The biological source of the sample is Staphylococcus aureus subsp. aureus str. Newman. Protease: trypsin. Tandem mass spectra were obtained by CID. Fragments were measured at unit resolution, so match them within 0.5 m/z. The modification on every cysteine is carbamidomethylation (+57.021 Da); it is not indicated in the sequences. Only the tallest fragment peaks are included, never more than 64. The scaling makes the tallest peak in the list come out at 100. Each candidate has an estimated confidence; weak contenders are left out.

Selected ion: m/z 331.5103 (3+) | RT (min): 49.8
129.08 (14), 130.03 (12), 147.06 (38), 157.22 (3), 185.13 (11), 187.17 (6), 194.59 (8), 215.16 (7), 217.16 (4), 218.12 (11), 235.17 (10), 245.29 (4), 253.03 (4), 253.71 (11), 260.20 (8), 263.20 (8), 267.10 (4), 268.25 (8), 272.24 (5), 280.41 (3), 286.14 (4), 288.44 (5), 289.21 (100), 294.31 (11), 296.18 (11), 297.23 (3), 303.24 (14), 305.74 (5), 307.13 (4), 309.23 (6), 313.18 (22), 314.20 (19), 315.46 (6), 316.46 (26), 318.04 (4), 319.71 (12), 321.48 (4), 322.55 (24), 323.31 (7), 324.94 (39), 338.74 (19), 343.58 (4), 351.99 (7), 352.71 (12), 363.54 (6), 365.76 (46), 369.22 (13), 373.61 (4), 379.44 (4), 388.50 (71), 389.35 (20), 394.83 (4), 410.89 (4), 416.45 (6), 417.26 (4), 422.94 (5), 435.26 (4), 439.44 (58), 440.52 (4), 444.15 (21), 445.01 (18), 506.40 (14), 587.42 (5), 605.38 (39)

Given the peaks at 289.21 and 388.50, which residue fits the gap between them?
The separation is 99.29, consistent with valine (V) at residue mass 99.07.

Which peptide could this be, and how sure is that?
DFKDVVNR - 0.99

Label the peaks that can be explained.
mz,ion
289.21,y(2)
388.50,y(3)
365.76,y(6)^2+
439.44,y(7)^2+
263.20,b(2)
506.40,b(4)
253.71,b(4)^2+
605.38,b(5)
303.24,b(5)^2+
352.71,b(6)^2+
294.31,b(5)-H2O^2+
235.17,a(2)
389.35,y(3) iso1

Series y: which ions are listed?
y2, y3, y6 and y7.